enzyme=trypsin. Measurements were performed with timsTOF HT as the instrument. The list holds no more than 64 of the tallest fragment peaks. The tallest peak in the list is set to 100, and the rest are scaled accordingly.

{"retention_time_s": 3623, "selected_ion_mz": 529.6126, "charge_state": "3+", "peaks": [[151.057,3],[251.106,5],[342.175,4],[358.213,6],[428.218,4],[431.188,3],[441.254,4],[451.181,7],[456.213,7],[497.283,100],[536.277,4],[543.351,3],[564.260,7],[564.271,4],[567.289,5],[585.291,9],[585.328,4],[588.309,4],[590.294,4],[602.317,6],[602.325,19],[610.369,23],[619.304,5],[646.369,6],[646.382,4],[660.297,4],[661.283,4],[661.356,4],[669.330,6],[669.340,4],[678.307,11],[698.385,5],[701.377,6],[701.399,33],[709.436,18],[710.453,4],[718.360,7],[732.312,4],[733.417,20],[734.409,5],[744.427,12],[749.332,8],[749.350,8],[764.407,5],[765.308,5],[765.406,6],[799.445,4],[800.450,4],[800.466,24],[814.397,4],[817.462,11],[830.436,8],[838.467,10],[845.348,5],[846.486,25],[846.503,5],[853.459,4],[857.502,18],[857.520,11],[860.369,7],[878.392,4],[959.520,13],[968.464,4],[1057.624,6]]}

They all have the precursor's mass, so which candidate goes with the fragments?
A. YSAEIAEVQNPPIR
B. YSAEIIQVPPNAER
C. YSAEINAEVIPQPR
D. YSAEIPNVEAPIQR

Selected: C, YSAEINAEVIPQPR. Ion matches (b and y): 3 for A, 4 for B, 10 for C and 3 for D.

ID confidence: secure, 99%
Fragment matches:
- 251.106: b2
- 428.218: AEIN internal
- 451.181: b4
- 497.283: y4
- 536.277: a5
- 564.271: b5
- 610.369: y5
- 660.297: b6-H2O
- 661.283: b6-NH3
- 678.307: b6
- 709.436: y6
- 732.312: b7-NH3
- 749.350: b7
- 838.467: y7
- 860.369: b8-H2O
- 878.392: b8